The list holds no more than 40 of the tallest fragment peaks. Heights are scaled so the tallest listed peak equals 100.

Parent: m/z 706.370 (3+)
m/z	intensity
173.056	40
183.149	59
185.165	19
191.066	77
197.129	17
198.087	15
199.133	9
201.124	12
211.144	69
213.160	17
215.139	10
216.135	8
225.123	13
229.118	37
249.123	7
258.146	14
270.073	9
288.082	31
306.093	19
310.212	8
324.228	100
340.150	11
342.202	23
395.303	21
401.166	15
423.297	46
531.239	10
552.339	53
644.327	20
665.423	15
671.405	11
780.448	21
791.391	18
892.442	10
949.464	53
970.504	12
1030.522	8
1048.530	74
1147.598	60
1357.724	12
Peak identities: y2-18 (173.056) | int(PI-28) (183.149) | int(LV-28) (185.165) | y2 (191.066) | int(VP) (197.129) | int(VE-28) (201.124) | int(PI) (211.144) | int(LV) (213.160) | b2 (216.135) | int(VE) (229.118) | int(FT) (249.123) | int(TGV) (258.146) | y3-18 (288.082) | y3 (306.093) | int(VPI) (310.212) | int(PIL) (324.228) | int(LVE) (342.202) | y4-18 (401.166) | int(VPIL) (423.297) | b5 (531.239) | int(PILVE) (552.339) | b6 (644.327) | int(PILVEL) (665.423) | b7 (791.391) | b8 (892.442) | b9 (949.464) | y9 (970.504) | b10-18 (1030.522) | b10 (1048.530) | b11 (1147.598) | b13 (1357.724)
ID: SKGEELFTGVVPILVELDGD (0.99)
Calculated mass: 2116.0940 Da
Intensity explained: 89%
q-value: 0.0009
From protein: Green fluorescent protein (GFP, P42212)
Specificity: one end was not made by the enzyme
Order not shown by the fragments: S1-K2, G3-E5, P12-I13, L14-L17, G19-D20

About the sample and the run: Species sampled: Verticillium dahliae JR2. Digestion of the proteins employed trypsin. MS/MS acquired on Q Exactive HF. Multiply charged fragments may be listed at their singly charged m/z, since the data were charge-deconvoluted.